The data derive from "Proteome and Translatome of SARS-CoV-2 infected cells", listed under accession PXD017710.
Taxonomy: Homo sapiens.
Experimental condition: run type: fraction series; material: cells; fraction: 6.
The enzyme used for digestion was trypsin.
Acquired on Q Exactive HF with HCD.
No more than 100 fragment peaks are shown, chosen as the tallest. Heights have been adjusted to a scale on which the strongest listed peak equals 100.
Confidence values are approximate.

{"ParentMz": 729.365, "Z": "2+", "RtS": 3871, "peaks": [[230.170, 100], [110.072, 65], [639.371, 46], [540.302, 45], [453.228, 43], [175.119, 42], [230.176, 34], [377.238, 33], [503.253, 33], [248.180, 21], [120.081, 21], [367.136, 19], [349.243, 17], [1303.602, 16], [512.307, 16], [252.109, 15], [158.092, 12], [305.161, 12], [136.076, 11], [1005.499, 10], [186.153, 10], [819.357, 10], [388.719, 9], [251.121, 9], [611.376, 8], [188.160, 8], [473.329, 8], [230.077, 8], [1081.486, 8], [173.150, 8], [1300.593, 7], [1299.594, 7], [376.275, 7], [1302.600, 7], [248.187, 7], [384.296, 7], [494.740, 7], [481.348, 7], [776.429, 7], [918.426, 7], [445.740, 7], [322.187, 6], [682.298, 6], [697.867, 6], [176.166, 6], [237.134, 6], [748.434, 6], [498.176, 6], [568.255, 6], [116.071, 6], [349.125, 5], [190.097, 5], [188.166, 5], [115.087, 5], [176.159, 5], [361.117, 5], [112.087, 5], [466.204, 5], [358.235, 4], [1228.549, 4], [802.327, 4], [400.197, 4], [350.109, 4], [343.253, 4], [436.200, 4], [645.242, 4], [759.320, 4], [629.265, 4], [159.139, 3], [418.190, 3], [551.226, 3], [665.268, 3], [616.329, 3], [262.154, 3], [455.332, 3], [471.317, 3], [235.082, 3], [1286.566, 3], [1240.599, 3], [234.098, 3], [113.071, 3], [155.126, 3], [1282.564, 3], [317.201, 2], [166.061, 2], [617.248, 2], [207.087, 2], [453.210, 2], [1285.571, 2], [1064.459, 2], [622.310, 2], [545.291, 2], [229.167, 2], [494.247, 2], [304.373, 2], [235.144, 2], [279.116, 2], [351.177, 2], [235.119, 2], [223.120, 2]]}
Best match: (tmt)-FYVHNDMFR
How sure: very strong, 99%
Modified residues: a TMT 6/10/11-plex tag on the N-terminus | Elemental formula: C65[13C]4H97N16[15N]O16S | Theoretical neutral mass: 1456.7124 Da | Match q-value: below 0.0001 | Protein's organism: Homo sapiens | Neutral mass: 1456.715 Da
Assignments:
tag ion	230.170
H immonium	110.072
b3	639.371
b2	540.302
y3	453.228
y1	175.119
b1	377.238
b6^2	503.253
F immonium	120.081
int. HND	367.136
a1	349.243
a2	512.307
int. HN	252.109
y1-17	158.092
y2-17	305.161
Y immonium	136.076
b6	1005.499
y6	819.357
b4^2	388.719
int. MF-28	251.121
a3	611.376
int. ND	230.077
y8	1081.486
b6-17^2	494.740
b4	776.429
y7	918.426
b5^2	445.740
y2	322.187
y5	682.298
int. VH	237.134
a4	748.434
int. HNDM	498.176
y4	568.255
int. NDM	361.117
R-17 immonium	112.087
int. VHND	466.204
y6-17	802.327
int. YVH	400.197
y3-17	436.200
y4-17	551.226
y5-17	665.268
y8-17	1064.459
b6-18^2	494.247
int. MF	279.116
int. VHN	351.177